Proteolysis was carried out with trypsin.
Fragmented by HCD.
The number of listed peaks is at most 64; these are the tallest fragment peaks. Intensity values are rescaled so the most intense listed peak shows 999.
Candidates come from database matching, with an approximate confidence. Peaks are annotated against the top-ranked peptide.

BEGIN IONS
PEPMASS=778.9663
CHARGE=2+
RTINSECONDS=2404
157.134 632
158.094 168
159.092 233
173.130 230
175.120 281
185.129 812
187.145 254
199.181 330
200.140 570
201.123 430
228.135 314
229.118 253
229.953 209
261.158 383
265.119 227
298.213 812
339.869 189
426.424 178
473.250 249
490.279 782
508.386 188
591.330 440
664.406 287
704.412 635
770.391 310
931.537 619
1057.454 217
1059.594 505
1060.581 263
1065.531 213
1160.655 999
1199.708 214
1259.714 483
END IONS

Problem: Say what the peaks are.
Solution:
175.12,y1 +R
490.28,y4 +PFA
591.33,y5 +T
704.41,y6 +L
931.54,y8 +NI
1059.59,y9 +Q
1160.66,y10 +T
1259.71,y11 +V
185.13,b2 +AI
298.21,b3 +L
158.09,y1-NH3
473.25,y4-NH3
157.13,a2
173.13,int(VT-CO)
200.14,int(NI-CO)
201.12,int(VT)
228.14,int(NI)

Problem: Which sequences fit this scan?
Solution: {"AILVTQNILTPFAR": "99%"}

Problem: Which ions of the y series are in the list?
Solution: y1, y4, y5, y6, y8, y9, y10 and y11.

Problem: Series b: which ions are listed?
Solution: b2 and b3.